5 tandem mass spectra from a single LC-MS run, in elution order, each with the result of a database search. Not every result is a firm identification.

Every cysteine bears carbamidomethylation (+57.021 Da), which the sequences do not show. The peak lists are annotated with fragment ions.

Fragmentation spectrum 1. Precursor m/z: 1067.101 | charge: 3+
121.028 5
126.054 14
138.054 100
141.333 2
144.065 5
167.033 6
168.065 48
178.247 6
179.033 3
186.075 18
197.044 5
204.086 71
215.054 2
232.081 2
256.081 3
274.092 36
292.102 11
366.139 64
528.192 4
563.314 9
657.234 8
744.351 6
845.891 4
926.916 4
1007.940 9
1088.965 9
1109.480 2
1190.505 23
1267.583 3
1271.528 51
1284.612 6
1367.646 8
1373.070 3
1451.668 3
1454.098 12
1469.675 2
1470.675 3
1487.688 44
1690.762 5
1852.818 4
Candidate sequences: no confident match

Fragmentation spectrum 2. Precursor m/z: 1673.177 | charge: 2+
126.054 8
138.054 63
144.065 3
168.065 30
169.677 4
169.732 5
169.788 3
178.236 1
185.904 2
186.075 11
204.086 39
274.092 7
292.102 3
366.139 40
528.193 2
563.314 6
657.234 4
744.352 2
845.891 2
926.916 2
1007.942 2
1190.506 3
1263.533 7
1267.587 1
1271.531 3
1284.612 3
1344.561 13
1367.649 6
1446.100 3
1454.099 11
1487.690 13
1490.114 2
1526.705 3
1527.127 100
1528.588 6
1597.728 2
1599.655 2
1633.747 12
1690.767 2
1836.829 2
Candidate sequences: unknown

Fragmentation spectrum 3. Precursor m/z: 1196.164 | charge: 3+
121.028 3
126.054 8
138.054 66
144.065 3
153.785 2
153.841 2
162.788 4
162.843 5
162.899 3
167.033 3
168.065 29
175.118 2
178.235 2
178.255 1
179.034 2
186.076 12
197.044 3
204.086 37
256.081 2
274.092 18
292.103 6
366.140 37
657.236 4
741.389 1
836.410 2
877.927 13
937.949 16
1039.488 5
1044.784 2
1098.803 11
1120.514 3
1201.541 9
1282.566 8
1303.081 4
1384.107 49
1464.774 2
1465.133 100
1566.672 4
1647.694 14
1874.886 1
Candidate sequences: no confident match

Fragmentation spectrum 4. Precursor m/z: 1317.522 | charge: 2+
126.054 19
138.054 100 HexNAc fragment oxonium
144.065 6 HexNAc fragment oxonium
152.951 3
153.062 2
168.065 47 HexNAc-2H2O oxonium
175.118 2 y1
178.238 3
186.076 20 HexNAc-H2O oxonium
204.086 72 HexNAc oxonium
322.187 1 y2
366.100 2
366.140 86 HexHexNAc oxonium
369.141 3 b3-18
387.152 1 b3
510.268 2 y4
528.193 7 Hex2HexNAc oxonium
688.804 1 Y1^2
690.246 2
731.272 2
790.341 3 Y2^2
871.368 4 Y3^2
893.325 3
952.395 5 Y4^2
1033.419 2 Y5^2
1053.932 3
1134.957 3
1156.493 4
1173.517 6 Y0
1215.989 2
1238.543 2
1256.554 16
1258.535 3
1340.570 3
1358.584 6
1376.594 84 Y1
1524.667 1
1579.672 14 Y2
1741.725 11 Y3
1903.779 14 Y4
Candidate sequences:
#1 EEQYN(+1460.53)STFR, 90%
Theoretical neutral mass: 2633.0386 Da | Bonds covered: 4 of 8 | Source protein: Immunoglobulin heavy constant gamma 3 (IGHG3, P01860) | Residues: 223-231 | Species: Homo sapiens

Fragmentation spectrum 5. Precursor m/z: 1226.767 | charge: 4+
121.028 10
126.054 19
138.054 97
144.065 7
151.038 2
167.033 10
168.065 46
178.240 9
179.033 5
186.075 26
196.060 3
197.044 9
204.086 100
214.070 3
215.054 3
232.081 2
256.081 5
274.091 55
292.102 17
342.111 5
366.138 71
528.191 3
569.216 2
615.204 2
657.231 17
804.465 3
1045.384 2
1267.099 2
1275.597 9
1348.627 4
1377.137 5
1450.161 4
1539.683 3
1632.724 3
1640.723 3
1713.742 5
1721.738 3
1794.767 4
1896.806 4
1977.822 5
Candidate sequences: no peptide assigned

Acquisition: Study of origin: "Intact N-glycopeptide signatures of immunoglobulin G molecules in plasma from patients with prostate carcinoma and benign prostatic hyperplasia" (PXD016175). The sample was prepared from Homo sapiens. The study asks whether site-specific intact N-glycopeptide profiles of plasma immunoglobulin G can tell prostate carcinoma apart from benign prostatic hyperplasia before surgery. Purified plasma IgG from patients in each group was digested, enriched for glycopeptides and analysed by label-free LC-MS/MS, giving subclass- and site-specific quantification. The sample: material: blood plasma, purified IgG; clinical group: prostate carcinoma; extract: HILIC N-glycopeptide enrichment. Digest: trypsin. The spectra come from Orbitrap Fusion Lumos, and fragmentation was by HCD.